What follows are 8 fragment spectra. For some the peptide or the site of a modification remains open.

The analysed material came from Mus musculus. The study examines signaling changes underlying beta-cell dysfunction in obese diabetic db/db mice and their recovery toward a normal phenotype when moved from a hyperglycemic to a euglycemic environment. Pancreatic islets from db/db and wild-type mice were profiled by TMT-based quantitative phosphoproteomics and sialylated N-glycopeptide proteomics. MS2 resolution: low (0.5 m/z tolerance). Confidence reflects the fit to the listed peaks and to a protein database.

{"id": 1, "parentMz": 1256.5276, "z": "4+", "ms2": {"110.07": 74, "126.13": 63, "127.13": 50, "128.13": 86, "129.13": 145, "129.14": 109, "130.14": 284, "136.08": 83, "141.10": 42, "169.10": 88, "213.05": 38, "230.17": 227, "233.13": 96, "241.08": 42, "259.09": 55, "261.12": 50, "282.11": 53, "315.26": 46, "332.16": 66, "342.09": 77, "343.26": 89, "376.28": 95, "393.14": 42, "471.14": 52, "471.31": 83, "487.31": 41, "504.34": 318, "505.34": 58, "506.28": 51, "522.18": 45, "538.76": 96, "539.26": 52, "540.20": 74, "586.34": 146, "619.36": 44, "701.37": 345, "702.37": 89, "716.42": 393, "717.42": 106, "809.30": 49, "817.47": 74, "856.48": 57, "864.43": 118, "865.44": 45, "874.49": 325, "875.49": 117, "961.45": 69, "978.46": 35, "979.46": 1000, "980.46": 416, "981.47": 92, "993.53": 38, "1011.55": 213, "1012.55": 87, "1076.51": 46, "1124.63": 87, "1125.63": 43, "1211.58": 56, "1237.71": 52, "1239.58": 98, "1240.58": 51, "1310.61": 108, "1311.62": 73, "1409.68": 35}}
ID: not identified
Observed mass: 5022.081 Da

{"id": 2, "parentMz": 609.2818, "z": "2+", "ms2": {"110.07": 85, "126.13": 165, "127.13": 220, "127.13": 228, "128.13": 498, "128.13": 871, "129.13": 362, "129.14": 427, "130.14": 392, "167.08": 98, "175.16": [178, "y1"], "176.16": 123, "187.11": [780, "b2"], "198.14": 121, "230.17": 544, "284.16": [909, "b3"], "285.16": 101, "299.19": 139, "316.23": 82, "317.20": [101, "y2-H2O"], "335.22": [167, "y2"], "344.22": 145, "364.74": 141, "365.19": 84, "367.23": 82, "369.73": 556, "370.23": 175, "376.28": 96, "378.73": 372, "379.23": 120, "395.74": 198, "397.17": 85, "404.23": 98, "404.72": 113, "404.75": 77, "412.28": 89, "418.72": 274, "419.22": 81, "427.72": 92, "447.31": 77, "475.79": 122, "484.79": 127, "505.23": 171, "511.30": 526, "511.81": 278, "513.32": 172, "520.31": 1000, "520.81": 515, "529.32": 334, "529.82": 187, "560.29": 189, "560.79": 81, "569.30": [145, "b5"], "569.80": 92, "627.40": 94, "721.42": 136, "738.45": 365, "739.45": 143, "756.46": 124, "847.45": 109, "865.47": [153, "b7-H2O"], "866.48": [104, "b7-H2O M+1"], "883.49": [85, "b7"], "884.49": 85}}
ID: GEPREQWC[+57.0215]R
Certainty: very likely, 95%
Modifications: carbamidomethylation on C8 | Elemental formula: C50H76N18O16S | Bond coverage: 5 of 8 | Observed mass: 1216.549 Da

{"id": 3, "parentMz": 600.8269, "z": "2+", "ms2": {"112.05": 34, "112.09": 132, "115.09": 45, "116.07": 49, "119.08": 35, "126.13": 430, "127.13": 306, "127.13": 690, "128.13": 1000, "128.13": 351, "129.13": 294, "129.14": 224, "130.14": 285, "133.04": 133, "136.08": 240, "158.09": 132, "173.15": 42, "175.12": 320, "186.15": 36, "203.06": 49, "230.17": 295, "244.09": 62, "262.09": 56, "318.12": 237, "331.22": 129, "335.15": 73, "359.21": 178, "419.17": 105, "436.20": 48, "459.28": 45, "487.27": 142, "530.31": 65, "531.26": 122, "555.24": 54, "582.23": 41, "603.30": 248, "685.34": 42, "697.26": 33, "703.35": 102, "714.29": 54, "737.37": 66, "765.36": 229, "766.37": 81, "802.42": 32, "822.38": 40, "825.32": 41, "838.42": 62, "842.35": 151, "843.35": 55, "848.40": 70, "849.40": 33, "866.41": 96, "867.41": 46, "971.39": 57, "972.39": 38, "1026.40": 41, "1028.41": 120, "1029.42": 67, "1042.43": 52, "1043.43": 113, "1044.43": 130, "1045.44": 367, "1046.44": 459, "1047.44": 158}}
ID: unidentified
Observed mass: 1199.639 Da

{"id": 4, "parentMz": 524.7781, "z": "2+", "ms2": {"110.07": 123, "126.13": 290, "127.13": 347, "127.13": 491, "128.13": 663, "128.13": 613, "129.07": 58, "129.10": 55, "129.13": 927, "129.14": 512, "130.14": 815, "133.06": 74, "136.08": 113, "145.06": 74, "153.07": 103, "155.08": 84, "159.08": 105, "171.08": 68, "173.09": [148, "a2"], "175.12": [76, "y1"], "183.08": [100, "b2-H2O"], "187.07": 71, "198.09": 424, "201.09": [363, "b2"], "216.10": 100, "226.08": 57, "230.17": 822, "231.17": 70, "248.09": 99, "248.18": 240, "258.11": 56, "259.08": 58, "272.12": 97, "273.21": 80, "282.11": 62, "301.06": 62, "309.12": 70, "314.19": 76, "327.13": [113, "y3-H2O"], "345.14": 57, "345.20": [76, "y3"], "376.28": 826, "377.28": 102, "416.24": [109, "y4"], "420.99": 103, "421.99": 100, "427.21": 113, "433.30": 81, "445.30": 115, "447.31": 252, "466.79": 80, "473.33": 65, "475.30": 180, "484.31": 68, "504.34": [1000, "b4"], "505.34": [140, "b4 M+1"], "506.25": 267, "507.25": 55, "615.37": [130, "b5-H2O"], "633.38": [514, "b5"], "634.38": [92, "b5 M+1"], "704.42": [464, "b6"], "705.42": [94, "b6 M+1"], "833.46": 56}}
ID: EARFQ[+0.9840]AVAR
Certainty: toss-up, 40%
Observed mass: 1047.542 Da

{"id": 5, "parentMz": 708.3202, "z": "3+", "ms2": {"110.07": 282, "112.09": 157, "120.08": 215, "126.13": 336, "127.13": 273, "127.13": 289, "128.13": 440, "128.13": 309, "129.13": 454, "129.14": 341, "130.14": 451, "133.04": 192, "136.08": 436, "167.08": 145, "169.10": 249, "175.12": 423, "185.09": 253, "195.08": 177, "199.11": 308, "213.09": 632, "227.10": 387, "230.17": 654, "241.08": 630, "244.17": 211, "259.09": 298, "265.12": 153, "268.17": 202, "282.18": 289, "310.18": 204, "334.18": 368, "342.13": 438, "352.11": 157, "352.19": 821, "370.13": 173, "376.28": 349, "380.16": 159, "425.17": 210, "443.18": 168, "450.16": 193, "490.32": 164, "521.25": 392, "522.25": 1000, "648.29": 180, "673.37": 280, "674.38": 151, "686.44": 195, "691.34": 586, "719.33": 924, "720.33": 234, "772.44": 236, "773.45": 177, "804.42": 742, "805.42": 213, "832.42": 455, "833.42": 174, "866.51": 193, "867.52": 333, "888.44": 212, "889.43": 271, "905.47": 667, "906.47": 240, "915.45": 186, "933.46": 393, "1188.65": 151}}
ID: not identified
Observed mass: 2121.939 Da

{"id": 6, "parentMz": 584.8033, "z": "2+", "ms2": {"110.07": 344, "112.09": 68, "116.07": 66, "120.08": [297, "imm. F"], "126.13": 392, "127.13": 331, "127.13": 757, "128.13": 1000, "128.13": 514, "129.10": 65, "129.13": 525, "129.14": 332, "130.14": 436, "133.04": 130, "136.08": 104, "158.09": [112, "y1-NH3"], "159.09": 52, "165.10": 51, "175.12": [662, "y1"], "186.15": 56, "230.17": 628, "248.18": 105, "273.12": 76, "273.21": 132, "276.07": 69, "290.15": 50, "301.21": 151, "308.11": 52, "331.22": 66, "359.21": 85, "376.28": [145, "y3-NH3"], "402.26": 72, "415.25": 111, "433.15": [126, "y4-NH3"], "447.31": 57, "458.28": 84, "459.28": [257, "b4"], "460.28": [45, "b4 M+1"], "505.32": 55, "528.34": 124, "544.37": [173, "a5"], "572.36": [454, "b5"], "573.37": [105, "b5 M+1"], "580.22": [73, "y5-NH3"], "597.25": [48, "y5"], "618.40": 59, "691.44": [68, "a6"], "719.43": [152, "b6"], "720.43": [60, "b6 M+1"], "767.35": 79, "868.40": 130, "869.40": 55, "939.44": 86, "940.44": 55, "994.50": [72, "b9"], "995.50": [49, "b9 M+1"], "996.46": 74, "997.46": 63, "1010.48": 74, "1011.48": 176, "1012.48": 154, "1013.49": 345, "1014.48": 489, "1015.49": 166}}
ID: DLTQ[+0.9840]LFGFAR
Certainty: toss-up, 55%
Observed mass: 1167.592 Da

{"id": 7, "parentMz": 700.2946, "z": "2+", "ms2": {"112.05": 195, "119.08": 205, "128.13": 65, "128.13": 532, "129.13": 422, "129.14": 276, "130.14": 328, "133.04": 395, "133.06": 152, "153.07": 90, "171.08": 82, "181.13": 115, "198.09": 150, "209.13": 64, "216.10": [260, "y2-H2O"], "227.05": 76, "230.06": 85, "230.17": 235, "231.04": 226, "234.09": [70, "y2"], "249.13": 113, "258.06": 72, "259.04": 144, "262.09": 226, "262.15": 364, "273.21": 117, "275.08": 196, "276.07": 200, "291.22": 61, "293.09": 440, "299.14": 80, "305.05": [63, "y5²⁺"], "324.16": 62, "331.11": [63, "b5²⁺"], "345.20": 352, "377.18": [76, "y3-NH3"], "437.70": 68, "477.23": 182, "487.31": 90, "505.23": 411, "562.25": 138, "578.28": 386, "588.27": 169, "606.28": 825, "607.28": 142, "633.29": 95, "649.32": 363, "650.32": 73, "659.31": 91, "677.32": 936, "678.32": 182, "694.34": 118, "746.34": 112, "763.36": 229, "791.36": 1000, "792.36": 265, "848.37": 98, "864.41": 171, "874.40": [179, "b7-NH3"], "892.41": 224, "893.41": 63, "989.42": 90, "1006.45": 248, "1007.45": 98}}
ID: QKM[+15.9949]C[+57.0215]PETNC[+57.0215]SK as its M+1 isotope
Certainty: long shot, 25%
Competing matches: Q[+0.9840]KM[+15.9949]C[+57.0215]PETNC[+57.0215]SK, long shot, 15%; DDSLSSTSEDSEK, long shot, 5%
Observed mass: 1398.575 Da (M+1 peak)

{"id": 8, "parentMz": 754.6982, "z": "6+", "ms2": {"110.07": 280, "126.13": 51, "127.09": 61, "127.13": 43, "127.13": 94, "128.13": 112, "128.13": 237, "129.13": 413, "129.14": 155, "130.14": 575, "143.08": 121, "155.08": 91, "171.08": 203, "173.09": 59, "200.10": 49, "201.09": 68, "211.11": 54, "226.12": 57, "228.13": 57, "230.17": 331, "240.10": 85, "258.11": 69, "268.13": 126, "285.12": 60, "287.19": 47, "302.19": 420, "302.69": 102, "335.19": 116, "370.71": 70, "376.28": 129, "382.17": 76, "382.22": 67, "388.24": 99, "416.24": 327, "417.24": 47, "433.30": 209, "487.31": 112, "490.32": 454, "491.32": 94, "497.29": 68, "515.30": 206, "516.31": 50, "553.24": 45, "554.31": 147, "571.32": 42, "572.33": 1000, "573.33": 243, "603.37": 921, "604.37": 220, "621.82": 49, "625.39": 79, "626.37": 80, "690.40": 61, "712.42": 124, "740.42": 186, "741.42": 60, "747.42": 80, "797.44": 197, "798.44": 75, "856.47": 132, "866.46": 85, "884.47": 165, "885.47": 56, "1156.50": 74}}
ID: no reliable match
Observed mass: 4522.146 Da